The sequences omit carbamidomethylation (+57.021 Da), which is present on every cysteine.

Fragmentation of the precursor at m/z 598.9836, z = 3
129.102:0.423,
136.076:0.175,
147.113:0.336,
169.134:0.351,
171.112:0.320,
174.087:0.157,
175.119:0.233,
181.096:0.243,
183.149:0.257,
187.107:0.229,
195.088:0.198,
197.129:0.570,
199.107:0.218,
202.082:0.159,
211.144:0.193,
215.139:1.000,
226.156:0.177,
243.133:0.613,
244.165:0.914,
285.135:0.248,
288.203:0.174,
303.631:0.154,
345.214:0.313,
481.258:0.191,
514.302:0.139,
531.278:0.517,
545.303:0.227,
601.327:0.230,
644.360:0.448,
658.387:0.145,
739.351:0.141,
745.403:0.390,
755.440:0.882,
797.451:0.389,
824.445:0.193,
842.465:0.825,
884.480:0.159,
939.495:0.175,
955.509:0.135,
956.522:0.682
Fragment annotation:
147.113	y(1)
244.165	y(2)
345.214	y(3)
531.278	y(5)
644.360	y(6)
745.403	y(7)
842.465	y(8)
211.144	b(2)
129.102	y(1)-18
226.156	y(2)-18
824.445	y(8)-18
183.149	a(2)
481.258	int(PVFH)
Top candidate: IPVFHNGSTPTLGETPK [firm, 99%]
Elemental formula: C81H127N21O25
Calculated monoisotopic mass: 1793.9312 Da
Bond coverage: 8 of 16
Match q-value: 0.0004
Protein's organism: Homo sapiens
Observed mass: 1793.929 Da
Likely also present: LENSPLGEALR (2+, m/z 599.82): y(1) 175.119, b(2) 243.133, y(2) 288.203, y(5) 545.303, y(6) 658.387, y(7) 755.440, y(9) 956.522

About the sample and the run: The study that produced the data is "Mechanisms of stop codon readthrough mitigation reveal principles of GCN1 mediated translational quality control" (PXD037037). Species listed for the study: Caenorhabditis elegans and Homo sapiens. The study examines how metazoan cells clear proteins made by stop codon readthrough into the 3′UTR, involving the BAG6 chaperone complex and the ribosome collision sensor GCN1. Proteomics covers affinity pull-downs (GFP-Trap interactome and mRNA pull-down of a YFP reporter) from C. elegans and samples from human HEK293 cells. The digesting enzyme was trypsin. Setup: Q Exactive HF, HCD.